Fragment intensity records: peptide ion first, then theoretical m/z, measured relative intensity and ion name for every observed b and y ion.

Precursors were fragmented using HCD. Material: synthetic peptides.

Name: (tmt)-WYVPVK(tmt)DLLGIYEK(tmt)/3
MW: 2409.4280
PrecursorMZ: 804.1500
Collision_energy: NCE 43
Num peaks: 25
376.276 619 y1
416.250 999 b1
505.318 260 y2
579.313 979 b2
616.384 60 b6^2
668.382 380 y3
673.897 639 b7^2
678.381 529 b3
730.439 110 b8^2
768.974 60 y9^2
775.434 20 b4
781.466 90 y4
786.981 70 b9^2
815.492 120 b10^2
818.508 20 y10^2
838.487 290 y5
867.034 220 y11^2
872.034 30 b11^2
874.502 50 b5
916.568 40 y12^2
951.571 120 y6
998.100 20 y13^2
1064.655 100 y7
1179.682 50 y8
1346.787 10 b7

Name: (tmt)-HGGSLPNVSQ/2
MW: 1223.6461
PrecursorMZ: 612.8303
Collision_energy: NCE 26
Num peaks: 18
147.076 210 y1
234.108 400 y2
333.177 30 y3
341.198 40 b5^2
367.229 20 b1
389.724 40 b6^2
424.251 20 b2
446.746 709 b7^2
481.272 10 b3
496.280 579 b8^2
539.796 220 b9^2
544.273 320 y5
568.304 110 b4
657.357 20 y6
681.388 999 b5
892.484 340 b7
991.552 589 b8
1078.584 190 b9

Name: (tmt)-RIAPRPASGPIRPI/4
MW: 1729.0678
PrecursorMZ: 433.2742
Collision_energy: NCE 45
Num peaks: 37
193.639 470 b1^2
229.155 862 y2
250.181 59 b2^2
275.187 98 b5^3
285.700 568 b3^2
298.200 215 y5^2
307.538 39 b6^3
331.217 39 b7^3
334.226 137 b4^2
360.228 98 b8^3
379.235 999 b9^3
385.256 588 y3
386.271 274 b1
411.586 196 b10^3
412.277 98 b5^2
448.942 59 y13^3
449.280 59 b11^3
460.803 39 b6^2
496.322 59 b7^2
498.340 568 y4
499.355 176 b2
501.314 20 b12^3
532.322 20 y10^2
539.838 176 b8^2
568.349 960 b9^2
570.393 98 b3
580.849 78 y11^2
595.393 313 y5
616.367 137 y12^2
616.875 137 b10^2
652.414 294 y6
667.445 78 b4
672.909 78 y13^2
673.417 78 b11^2
739.446 235 y7
810.483 98 y8
907.536 176 y9

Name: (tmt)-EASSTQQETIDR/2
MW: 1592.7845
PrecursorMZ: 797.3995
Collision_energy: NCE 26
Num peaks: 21
175.119 999 y1
290.146 50 y2
359.213 350 b1
430.250 220 b2
504.278 290 y4
517.282 90 b3
604.314 90 b4
633.320 50 y5
705.362 90 b5
761.379 100 y6
833.420 140 b6
889.437 60 y7
961.479 70 b7
990.485 60 y8
1077.517 150 y9
1090.521 290 b8
1164.549 210 y10
1191.569 90 b9
1235.586 270 y11
1304.653 80 b10
1419.680 829 b11

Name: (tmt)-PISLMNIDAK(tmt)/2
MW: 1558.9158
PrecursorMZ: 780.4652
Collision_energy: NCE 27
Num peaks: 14
376.276 230 y1
440.307 240 b2
447.313 999 y2
527.339 130 b3
562.340 160 y3
640.423 150 b4
675.424 70 y4
789.467 140 y5
885.507 100 b6
920.507 140 y6
998.591 110 b7
1033.591 80 y7
1113.618 480 b8
1120.623 180 y8

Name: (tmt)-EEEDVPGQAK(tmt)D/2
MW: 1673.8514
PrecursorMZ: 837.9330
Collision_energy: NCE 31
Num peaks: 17
359.213 150 b1
488.255 130 b2
491.303 110 y2
562.340 130 y3
617.298 130 b3
732.325 999 b4
747.420 70 y5
771.414 390 b10^2
831.393 589 b5
844.473 829 y6
943.541 400 y7
985.468 20 b7
1058.568 80 y8
1113.526 50 b8
1184.563 30 b9
1187.611 60 y9
1316.653 50 y10